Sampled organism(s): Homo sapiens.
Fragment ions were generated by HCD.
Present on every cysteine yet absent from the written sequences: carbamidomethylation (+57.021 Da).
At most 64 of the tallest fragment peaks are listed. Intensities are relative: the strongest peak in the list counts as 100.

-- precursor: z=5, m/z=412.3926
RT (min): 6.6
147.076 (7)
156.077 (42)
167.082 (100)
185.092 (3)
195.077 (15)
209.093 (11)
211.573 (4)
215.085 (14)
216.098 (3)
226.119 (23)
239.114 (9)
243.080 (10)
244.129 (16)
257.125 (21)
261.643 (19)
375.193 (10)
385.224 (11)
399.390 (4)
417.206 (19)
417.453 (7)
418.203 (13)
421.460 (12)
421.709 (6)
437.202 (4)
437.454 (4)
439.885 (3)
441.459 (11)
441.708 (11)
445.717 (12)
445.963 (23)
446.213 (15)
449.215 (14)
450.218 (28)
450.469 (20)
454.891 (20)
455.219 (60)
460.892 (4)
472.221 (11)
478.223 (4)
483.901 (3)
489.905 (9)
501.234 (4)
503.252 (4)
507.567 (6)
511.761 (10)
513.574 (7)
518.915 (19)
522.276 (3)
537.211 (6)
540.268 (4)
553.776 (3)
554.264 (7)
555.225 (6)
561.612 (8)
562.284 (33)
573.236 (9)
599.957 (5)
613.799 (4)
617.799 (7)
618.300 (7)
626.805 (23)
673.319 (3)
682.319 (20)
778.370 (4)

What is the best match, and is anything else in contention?
EMDKSSQETQRSEHKTH, 99%

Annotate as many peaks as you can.
- y1, 156.077
- y2, 257.125
- y3, 385.224
- y4, 522.276
- y4++, 261.643
- y8++, 511.761
- y9++, 562.284
- y9+++, 375.193
- y10++, 626.805
- y10+++, 418.203
- y11+++, 460.892
- y12+++, 489.905
- y13+++, 518.915
- y14+++, 561.612
- y15+++, 599.957
- y2-H2O, 239.114
- y8-NH3++, 503.252
- y9-NH3++, 553.776
- y10-H2O++, 617.799
- y11-NH3++, 682.319
- b2-H2O, 243.080
- b5-H2O, 573.236
- y10-H2O++ 13C, 618.300

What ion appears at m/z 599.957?
The identity of the m/z 599.957 peak is y15+++: the last 15 residues (DKSSQETQRSEHKTH), charge 3+.

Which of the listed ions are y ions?
y1, y2, y3, y4, y8, y9, y10, y11, y12, y13, y14 and y15.

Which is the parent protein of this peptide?
Perilipin-2 (PLIN2, Q99541), residues 421 to 437.

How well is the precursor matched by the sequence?
The computed m/z is 412.3919; the error is therefore +1.6 ppm.